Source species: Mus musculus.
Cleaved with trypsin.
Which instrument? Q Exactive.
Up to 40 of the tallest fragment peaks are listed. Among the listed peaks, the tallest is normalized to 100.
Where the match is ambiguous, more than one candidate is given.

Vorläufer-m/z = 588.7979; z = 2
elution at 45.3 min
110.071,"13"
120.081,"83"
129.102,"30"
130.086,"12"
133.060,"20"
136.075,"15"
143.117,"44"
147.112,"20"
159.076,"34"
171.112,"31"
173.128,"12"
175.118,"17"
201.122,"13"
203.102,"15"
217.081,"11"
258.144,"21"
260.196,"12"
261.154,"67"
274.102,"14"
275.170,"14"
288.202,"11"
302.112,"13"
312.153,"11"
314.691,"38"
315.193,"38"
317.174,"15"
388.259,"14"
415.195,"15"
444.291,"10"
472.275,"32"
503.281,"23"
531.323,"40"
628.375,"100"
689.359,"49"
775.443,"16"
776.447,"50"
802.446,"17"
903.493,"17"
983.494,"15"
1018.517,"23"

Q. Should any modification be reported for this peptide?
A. No modifications to list.

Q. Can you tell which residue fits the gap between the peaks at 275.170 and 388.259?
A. Gap: 113.089 | Match: leucine or isoleucine (L/I) | Residue mass: 113.084

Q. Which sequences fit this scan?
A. SADTLWDIQK (very high, 99%)

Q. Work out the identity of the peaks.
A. 129.102 y1-H2O, 130.086 y1-NH3, 147.112 y1, 159.076 b2, 258.144 y2-NH3, 274.102 b3, 275.170 y2, 388.259 y3, 415.195 int. LWD, 503.281 y4, 689.359 y5, 802.446 y6, 903.493 y7, 1018.517 y8